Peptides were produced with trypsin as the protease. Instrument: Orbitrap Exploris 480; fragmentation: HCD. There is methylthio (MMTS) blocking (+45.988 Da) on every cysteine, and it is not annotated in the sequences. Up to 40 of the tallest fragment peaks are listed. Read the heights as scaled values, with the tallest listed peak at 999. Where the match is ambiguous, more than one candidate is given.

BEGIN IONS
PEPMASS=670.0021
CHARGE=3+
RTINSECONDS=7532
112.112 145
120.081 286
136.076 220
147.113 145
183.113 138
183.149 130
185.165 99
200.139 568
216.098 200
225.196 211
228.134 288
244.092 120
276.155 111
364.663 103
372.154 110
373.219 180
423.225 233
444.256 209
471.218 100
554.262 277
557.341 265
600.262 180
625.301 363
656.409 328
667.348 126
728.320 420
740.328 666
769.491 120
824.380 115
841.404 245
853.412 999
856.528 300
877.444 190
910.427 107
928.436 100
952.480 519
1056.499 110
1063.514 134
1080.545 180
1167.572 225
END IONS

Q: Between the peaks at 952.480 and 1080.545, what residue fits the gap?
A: Gap: 128.065 | Match: glutamine (Q) | Residue mass: 128.059

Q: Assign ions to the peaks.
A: 147.113 = y1 +K | 276.155 = y2 +E | 423.225 = y3 +F | 554.262 = y4 +M | 625.301 = y5 +A | 740.328 = y6 +D | 853.412 = y7 +L | 952.480 = y8 +V | 1080.545 = y9 +Q | 1167.572 = y10 +S | 228.134 = b2 +NL | 471.218 = b4 +DQ | 600.262 = b5 +E | 728.320 = b6 +Q | 841.404 = b7 +L | 928.436 = b8 +S | 1056.499 = b9 +Q | 1063.514 = y9-17 | 824.380 = b7-17 | 910.427 = b8-18 | 200.139 = a2 | 216.098 = int(SQ) | 244.092 = int(DQ) | 120.081 = imm(F)

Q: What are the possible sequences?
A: NLDQEQLSQVLDAMFEK
Reliability: very likely

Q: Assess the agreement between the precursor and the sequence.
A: The calculated m/z is 669.9946, so the error is +11.2 ppm.